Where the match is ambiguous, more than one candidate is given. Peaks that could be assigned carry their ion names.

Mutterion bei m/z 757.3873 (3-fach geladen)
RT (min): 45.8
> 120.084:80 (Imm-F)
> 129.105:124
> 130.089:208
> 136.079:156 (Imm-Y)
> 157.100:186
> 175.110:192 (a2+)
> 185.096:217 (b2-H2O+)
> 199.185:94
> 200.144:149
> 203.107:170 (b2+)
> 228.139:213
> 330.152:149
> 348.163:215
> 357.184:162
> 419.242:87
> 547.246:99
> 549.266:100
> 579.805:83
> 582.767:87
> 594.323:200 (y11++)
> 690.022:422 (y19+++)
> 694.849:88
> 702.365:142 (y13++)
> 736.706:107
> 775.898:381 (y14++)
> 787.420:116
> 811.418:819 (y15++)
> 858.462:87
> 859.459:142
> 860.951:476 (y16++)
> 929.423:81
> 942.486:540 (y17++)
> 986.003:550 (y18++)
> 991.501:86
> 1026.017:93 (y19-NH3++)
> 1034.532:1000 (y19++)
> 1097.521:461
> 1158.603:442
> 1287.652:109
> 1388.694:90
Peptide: TTPSYVAFTDTERLIGDAAKN
ID confidence: 90%
PTMs: none; Theoretical neutral mass: 2269.1226 Da; Error: +7.7 ppm; Bonds covered: 8 of 20; Neutral mass: 2269.140 Da

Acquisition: The sample under study is from Homo sapiens. Fragmentation was carried out by HCD.